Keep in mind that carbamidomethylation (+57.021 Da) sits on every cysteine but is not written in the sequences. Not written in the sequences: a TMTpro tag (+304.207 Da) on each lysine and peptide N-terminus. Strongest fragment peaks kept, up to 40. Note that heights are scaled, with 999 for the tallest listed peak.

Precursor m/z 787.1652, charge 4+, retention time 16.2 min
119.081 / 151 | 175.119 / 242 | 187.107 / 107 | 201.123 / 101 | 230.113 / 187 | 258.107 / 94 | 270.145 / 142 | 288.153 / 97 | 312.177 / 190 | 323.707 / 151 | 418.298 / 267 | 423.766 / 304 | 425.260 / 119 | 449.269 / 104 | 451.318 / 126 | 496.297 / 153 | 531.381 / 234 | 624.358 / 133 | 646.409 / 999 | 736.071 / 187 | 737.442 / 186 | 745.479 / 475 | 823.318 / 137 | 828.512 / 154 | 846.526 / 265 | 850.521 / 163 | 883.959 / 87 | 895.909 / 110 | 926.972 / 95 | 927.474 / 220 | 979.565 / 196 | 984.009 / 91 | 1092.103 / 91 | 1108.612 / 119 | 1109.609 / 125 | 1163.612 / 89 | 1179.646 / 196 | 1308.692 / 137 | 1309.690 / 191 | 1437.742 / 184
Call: LLDVTCSSLSVTQEEAEELLQALHR
Confidence in the match: almost certain, 99%
Calculated monoisotopic mass: 3144.6297 Da; Error: +0.6 ppm; Matched intensity: 75%; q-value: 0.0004; Source protein: COMM domain-containing protein 9 (COMMD9, Q9P000); Protein's organism: Homo sapiens; Order not shown by the fragments: C6-L9, S10-Q13
Peaks accounted for: 175.119 y1 | 187.107 int(SV) | 201.123 int(VT) | 230.113 int(TQ) | 258.107 int(QE) | 270.145 int(SSL-18) | 288.153 int(SSL) | 312.177 y2 | 418.298 b1 | 425.260 y3 | 496.297 y4 | 531.381 b2 | 624.358 y5 | 646.409 b3 | 737.442 y6 | 745.479 b4 | 828.512 b5-18 | 846.526 b5 | 850.521 y7 | 926.972 y16^2 | 979.565 y8 | 1108.612 y9 | 1109.609 y9 13C | 1179.646 y10 | 1308.692 y11 | 1309.690 y11 13C | 1437.742 y12

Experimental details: Source organism: Homo sapiens. The digest was prepared with trypsin. Instrument: Orbitrap Astral, HCD.